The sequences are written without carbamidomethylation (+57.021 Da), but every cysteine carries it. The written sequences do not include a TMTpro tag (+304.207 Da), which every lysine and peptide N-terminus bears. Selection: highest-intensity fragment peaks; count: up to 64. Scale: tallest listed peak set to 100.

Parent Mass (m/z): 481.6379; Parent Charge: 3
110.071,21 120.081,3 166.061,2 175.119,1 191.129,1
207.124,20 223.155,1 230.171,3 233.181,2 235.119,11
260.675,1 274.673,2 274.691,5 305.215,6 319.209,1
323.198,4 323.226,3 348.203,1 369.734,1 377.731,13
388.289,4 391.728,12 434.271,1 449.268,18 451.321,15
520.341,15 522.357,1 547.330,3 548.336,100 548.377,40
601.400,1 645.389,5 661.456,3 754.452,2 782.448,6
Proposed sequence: SGVPHIPK
Certainty: 99%
Modifications: only the fixed ones | Elemental formula: C54[13C]14H113N13[15N]4O16 | Calculated monoisotopic mass: 1441.8902 Da | Bonds covered: 6 of 7 | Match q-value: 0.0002 | Precursor neutral mass: 1441.892 Da | Order taken from the database: S1-G2
Ion assignments:
110.071,21(immonium H) 120.081,3(unassigned) 166.061,2(unassigned) 175.119,1(unassigned) 191.129,1(unassigned)
207.124,20(int PH-CO) 223.155,1(unassigned) 230.171,3(unassigned) 233.181,2(unassigned) 235.119,11(int PH)
260.675,1(unassigned) 274.673,2(unassigned) 274.691,5(y2²⁺) 305.215,6(whole tag) 319.209,1(unassigned)
323.198,4(unassigned) 323.226,3(unassigned) 348.203,1(int PHI) 369.734,1(unassigned) 377.731,13(unassigned)
388.289,4(unassigned) 391.728,12(b5²⁺) 434.271,1(unassigned) 449.268,18(b2) 451.321,15(y1)
520.341,15(a3) 522.357,1(unassigned) 547.330,3(unassigned) 548.336,100(b3) 548.377,40(y2)
601.400,1(unassigned) 645.389,5(b4) 661.456,3(y3) 754.452,2(a5) 782.448,6(b5)

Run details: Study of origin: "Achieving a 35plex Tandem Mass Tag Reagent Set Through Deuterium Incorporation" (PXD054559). Sample organism: Homo sapiens. Sample conditions: material: cells. The digesting enzyme was trypsin. The data were collected using HCD fragmentation.